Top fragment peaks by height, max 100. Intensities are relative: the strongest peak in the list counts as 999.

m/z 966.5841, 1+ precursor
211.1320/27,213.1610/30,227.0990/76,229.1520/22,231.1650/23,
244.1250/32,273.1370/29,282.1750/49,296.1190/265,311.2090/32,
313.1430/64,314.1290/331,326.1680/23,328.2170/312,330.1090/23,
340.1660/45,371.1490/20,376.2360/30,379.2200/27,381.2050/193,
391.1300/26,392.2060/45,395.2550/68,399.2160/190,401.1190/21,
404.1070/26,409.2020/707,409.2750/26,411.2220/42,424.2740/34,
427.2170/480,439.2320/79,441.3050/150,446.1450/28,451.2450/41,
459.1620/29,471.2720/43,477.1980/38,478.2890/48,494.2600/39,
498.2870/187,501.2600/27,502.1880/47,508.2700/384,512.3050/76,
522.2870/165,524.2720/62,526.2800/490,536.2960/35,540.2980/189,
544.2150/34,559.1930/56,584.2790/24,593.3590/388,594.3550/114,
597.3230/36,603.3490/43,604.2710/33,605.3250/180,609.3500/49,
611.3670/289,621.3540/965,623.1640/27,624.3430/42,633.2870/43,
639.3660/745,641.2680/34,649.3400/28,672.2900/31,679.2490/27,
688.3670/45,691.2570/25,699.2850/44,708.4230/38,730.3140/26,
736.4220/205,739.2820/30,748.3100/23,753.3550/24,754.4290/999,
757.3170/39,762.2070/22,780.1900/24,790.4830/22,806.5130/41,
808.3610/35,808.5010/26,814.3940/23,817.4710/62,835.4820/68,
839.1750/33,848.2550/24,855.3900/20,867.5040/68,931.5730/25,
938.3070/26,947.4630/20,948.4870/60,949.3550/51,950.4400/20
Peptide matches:
1. VLPESLPVL (confidence 65%)
2. TEPVVLPVI (confidence 30%)
Neutral mass: 965.577 Da
Assignments under the best match: 213.1610 -> b2, 227.0990 -> internal-PE, 231.1650 -> y2, 296.1190 -> internal-PES-H2O, 314.1290 -> internal-PES, 328.2170 -> y3, 427.2170 -> internal-LPES, 441.3050 -> y4, 498.2870 -> a5, 508.2700 -> b5-H2O, 524.2720 -> internal-PESLP, 526.2800 -> b5, 611.3670 -> a6, 621.3540 -> b6-H2O, 639.3660 -> b6, 708.4230 -> a7, 736.4220 -> b7, 754.4290 -> y7, 817.4710 -> b8-H2O, 835.4820 -> b8, 867.5040 -> y8

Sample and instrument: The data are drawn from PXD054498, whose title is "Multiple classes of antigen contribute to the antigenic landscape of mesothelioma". Sample organism: Homo sapiens. The sample: material: pleural effusion cells; clinical group: epithelioid malignant pleural mesothelioma; extract: HLA class I peptides (W6/32 immunoprecipitation). Note that the peptides were measured with no protease digestion. Instrument used: Bruker Daltonics timsTOF series.